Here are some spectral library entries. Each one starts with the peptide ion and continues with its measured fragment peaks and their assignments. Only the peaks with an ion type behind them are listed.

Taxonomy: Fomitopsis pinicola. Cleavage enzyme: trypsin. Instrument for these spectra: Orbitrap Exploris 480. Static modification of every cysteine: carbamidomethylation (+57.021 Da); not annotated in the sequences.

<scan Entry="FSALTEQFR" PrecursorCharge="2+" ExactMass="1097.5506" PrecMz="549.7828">
<mz_values>120.081 158.092 175.119 207.113 217.098 235.109 288.136 450.246 579.291 680.340 793.421 864.452 951.490</mz_values>
<intensity_values>999 83 527 189 297 142 196 114 141 396 271 408 257</intensity_values>
<label>"immonium F" "y1-NH3" "y1" "a2" "b2-H2O" "b2" "b3-H2O" "y3" "y4" "y5" "y6" "y7" "y8"</label>
</scan>
Chance of being right: 99%

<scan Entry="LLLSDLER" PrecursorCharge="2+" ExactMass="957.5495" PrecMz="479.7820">
<mz_values>175.119 199.181 227.174 532.275 619.304 732.391</mz_values>
<intensity_values>358 752 355 172 417 999</intensity_values>
<label>"y1" "a2" "b2" "y4" "y5" "y6"</label>
</scan>
Chance of being right: 99%

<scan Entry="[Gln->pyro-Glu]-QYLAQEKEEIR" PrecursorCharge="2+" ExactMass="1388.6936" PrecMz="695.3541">
<mz_values>175.119 258.108 288.204 360.195 388.185 417.247 457.241 457.735 459.224 501.766 546.292 674.380 686.352 803.423 914.462 931.494 1002.526 1102.505</mz_values>
<intensity_values>544 220 750 233 999 243 234 462 393 535 412 741 369 950 439 881 929 219</intensity_values>
<label>"y1" "internal QE" "y2" "a3" "b3" "y3" "y7-H2O^2" "y7-NH3^2" "b4" "y8^2" "y4" "y5" "p-H2O^2" "y6" "y7-NH3" "y7" "y8" "b9"</label>
</scan>
Chance of being right: 99%